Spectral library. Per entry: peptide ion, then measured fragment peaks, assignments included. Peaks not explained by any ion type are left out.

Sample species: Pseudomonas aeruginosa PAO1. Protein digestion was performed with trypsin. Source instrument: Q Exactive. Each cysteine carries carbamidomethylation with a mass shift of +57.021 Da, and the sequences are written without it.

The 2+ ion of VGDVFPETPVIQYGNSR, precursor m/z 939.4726
157.097 12 b2
175.119 13 y1
187.108 35 DV-28 internal
197.128 23 PV internal
199.108 32 TP internal
215.102 16 DV internal
217.133 13 FP-28 internal
219.149 104 VF-28 internal
227.102 87 PE internal
244.128 25 a3
245.128 25 FP internal
247.144 103 VF internal
262.150 14 y2
272.124 412 b3
310.141 27 PET-18 internal
328.150 105 PET internal
343.197 175 a4
371.192 79 b4
374.170 139 FPE internal
419.192 179 GDVF internal
427.219 12 ETPV internal
433.216 51 y4
438.272 15 PVIQ internal
473.240 59 VFPE internal
475.218 19 FPET internal
490.266 76 a5
517.271 22 y9^2
518.260 55 b5
524.269 13 PETPV internal
558.791 18 y10-18^2
567.799 25 y10^2
596.279 67 y5
637.357 12 PETPVI internal
671.838 23 y12-18^2
680.844 39 y12^2
707.309 17 y6-17
724.336 84 y6
754.377 27 y13^2
837.419 72 y7
936.487 21 y8
1016.517 17 y9-17
1033.541 432 y9
1134.589 128 y10
1263.630 77 y11
1342.680 29 y12-18
1360.684 999 y12
1507.754 135 y13
Confidence in the match: 99%

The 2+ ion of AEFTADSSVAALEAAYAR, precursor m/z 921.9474
173.092 164 a2
175.119 96 y1
201.087 329 b2
221.130 72 FT-28 internal
246.155 75 y2
249.123 106 FT internal
348.155 177 b3
409.222 160 y3
431.193 73 b4-18
435.188 68 FTAD internal
551.294 180 y5
680.335 262 y6
793.422 325 y7
864.450 420 y8
935.490 999 y9
1034.566 327 y10
1121.590 328 y11
1208.631 464 y12
1323.648 712 y13
1394.695 448 y14
1495.739 231 y15
Confidence in the match: 99%

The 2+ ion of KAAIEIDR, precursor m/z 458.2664
158.092 180 y1-17
175.119 999 y1
182.129 53 b2-18
183.112 94 b2-17
200.139 93 b2
254.149 64 b3-17
272.136 171 y2-18
273.118 59 y2-17
385.209 63 y7-18^2
403.229 251 y3
532.271 282 y4
645.355 230 y5
716.394 647 y6
787.431 916 y7
Confidence in the match: 99%

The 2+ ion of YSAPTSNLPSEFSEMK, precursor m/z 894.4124
169.097 30 AP internal
171.112 99 PT-28 internal
181.097 30 PT-18 internal
199.107 124 PT internal
202.081 23 SN internal
223.107 65 a2
228.133 20 NL internal
233.091 302 b2-18
251.100 28 b2
268.128 69 PTS-18 internal
270.146 20 APT internal
278.151 123 y2
286.140 20 PTS internal
296.122 26 PSE-18 internal
304.129 117 b3-18
314.135 36 PSE internal
315.165 20 SNL internal
400.182 168 PTSN internal
461.204 35 PSEF internal
494.228 86 y4
513.269 149 PTSNL internal
641.291 70 y5
677.279 37 PSEFSE internal
733.844 259 y13^2
770.343 31 y6
857.362 37 y7
936.414 34 y8-18
954.421 999 y8
1067.517 127 y9
1181.551 99 y10
1268.583 210 y11
1369.633 127 y12
1466.683 165 y13
Confidence in the match: 99%

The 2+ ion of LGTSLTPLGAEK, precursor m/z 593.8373
159.076 62 GT internal
161.092 39 TS-28 internal
171.076 76 TS-18 internal
171.113 223 b2
173.128 44 SL-28 internal
183.149 75 PL-28 internal
189.087 53 TS internal
201.123 43 SL internal
211.144 49 PL internal
215.139 52 LT internal
254.150 59 b3-18
258.145 67 y2-18
268.165 81 PLG internal
272.160 94 b3
276.155 63 y2
284.160 126 TSL-18 internal
302.170 44 TSL internal
339.203 85 PLGA internal
341.182 152 b4-18
347.195 55 y3
359.189 36 b4
404.214 262 y4
449.256 33 y9-18^2
454.267 54 b5-18
468.245 111 PLGAE internal
499.781 52 y10-18^2
517.298 71 y5
528.289 110 y11-18^2
555.312 36 b6-18
596.340 54 y6-18
614.350 999 y6
697.387 61 y7-18
715.398 639 y7
828.482 235 y8
897.502 40 y9-18
915.514 250 y9
1016.562 64 y10
1055.572 52 y11-18
1073.583 176 y11
Confidence in the match: 99%

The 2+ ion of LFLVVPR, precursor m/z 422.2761
158.092 81 y1-17
175.119 465 y1
233.165 639 a2
255.144 368 y2-17
261.159 324 b2
272.171 111 y2
354.212 74 y3-17
371.238 384 y3
470.309 517 y4
583.392 999 y5
730.461 223 y6
Confidence in the match: 99%